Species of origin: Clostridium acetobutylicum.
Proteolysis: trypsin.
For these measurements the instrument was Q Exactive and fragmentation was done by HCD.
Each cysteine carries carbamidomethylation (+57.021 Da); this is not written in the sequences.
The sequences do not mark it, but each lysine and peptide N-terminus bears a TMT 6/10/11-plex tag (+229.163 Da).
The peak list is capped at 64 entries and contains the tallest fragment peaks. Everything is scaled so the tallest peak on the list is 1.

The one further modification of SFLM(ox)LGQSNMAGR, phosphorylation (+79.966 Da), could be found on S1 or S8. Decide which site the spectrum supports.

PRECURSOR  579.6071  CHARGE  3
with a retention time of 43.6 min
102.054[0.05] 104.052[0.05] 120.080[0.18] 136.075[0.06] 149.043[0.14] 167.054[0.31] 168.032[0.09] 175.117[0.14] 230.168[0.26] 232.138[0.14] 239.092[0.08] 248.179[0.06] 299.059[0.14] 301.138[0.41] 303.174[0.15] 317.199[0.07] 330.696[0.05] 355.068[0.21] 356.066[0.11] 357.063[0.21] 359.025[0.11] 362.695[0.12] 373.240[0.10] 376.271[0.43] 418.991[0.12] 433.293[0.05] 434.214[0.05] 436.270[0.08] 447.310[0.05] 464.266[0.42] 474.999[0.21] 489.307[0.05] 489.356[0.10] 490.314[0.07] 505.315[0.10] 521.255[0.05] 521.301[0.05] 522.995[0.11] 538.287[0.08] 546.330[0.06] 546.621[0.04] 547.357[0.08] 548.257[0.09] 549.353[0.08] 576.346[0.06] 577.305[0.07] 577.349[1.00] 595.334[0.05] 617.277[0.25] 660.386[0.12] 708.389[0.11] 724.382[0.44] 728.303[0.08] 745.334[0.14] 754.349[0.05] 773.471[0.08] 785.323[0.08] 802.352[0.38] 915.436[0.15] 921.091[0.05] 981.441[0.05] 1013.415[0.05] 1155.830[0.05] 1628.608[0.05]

The modification is placed on S8, which gives SFLM(ox)LGQS(ph)NMAGR. Compatible with b2 at 464.266, b3 at 577.349 and b4 at 724.382: S8. Not compatible: S1.

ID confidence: 99%
Fragment annotation: 175.117 (y1); 232.138 (y2); 303.174 (y3); 434.214 (y4); 548.257 (y5); 1013.415 (y9); 317.199 (b1); 464.266 (b2); 577.349 (b3); 724.382 (b4); 617.277 (y6-H3PO4); 745.334 (y7-H3PO4); 802.352 (y8-H3PO4); 915.436 (y9-H3PO4); 660.386 (b4-CH4SO); 773.471 (b5-CH4SO); 436.270 (a2); 549.353 (a3); 104.052 (M immonium); 120.080 (F immonium); 230.168 (whole tag)